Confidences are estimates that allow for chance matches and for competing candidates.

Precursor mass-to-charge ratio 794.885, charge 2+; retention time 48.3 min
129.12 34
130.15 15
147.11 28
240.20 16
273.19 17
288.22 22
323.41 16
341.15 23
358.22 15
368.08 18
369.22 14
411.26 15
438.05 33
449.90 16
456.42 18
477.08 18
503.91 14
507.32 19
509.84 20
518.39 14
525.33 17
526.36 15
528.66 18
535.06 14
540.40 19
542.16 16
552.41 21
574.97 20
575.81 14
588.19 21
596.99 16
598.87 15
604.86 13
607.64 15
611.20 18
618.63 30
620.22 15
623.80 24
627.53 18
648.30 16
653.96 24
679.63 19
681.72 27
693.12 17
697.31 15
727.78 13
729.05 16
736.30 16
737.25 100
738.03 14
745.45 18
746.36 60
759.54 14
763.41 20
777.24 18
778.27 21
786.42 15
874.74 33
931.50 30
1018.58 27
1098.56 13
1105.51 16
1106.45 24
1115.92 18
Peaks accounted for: {"746.36": "prec-H3PO4++", "129.12": "y1-H2O+", "438.05": "y8-H3PO4++ or y7++", "931.50": "y9-H3PO4+", "147.11": "y1+", "1018.58": "y10-H3PO4+", "341.15": "y3-NH3+", "778.27": "y6+", "368.08": "b4-H2O+", "273.19": "b3+", "525.33": "y4+", "1105.51": "y11-H3PO4+", "542.16": "b6-H2O+", "697.31": "b8-NH3+", "358.22": "y3+", "1098.56": "y10-H2O+"}
Peptide matches: {"QGSISSGPPPRS(ph)PNK": 0.98}
Elemental formula: C63H106N21O25P; Calculated monoisotopic mass: 1587.7406 Da; Share of listed intensity explained: 29%; Backbone bonds with an ion: 5 of 14; From protein: mRNA stability protein IGO2 (IGO2, Q9P305); Observed mass: 1587.755 Da; Residues the ladder does not order: Q1-S3, I4-P9, P10-R11, P13-N14

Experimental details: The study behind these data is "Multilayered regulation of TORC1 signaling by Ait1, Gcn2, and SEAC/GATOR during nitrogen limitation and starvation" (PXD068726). Sample source (organism): Saccharomyces cerevisiae. Digestion: trypsin. These spectra were measured on Orbitrap Fusion Lumos. Fragment masses are of low resolution, good to about 0.5 m/z.